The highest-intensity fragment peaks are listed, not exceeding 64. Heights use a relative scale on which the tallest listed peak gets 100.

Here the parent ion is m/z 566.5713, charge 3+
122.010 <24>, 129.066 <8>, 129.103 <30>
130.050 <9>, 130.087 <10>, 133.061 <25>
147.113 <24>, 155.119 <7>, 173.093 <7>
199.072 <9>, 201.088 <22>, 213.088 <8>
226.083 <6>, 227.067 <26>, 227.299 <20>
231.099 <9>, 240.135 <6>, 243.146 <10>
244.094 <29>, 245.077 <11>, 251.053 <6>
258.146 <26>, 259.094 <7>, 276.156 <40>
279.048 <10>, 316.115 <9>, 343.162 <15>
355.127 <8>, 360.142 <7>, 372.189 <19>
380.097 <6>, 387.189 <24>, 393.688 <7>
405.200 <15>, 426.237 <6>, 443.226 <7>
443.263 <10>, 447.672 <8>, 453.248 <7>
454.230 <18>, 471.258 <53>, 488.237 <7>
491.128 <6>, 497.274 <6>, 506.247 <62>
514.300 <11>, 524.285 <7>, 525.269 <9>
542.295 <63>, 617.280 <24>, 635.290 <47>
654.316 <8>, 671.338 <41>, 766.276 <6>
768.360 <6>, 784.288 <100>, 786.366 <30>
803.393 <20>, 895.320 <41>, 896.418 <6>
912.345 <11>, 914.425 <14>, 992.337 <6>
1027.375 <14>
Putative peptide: KNEVAEDQC[+45.9877]ETEEK
Est. probability: 99%
Elemental formula: C66H108N18O30S2; Monoisotopic mass: 1696.6920 Da; Mass error: +0.0 ppm; Stretches of unproven order: K1-N2
Labelled peaks: 129.103 = y1-H2O | 130.087 = y1-NH3 | 147.113 = y1 | 173.093 = int AE-CO | 201.088 = int AE | 213.088 = int ET-H2O | 226.083 = int NE-H2O | 227.067 = int ED-H2O | 231.099 = int ET | 243.146 = b2 | 244.094 = int NE | 245.077 = int ED | 251.053 = int C[+45.9877]E-CO | 258.146 = y2-H2O | 259.094 = int EE | 276.156 = y2 | 279.048 = int C[+45.9877]E | 316.115 = int AED | 343.162 = int NEV | 360.142 = int ETE | 372.189 = b3 | 380.097 = int C[+45.9877]ET | 387.189 = y3-H2O | 393.688 = b7^2+ | 405.200 = y3 | 443.263 = a4 | 447.672 = y7-H2O^2+ | 453.248 = b4-H2O | 454.230 = b4-NH3 | 471.258 = b4 | 488.237 = y4-H2O | 506.247 = y4 | 514.300 = a5 | 524.285 = b5-H2O | 525.269 = b5-NH3 | 542.295 = b5 | 617.280 = y5-H2O | 635.290 = y5 | 654.316 = b6-NH3 | 671.338 = b6 | 766.276 = y6-H2O | 768.360 = b7-H2O | 784.288 = y6 | 786.366 = b7 | 895.320 = y7-NH3 | 896.418 = b8-H2O | 912.345 = y7 | 914.425 = b8 | 1027.375 = y8

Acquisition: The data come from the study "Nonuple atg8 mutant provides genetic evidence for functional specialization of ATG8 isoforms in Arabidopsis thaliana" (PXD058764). The material is from Arabidopsis thaliana. Experimental condition: strain: Col-0; material: seedlings, 7-day-old; extract: streptavidin pull-down of biotinylated proteins, on-bead trypsin digest. Digestion: trypsin. Mass spectrometer: Orbitrap Exploris 480. Fragmentation method: HCD.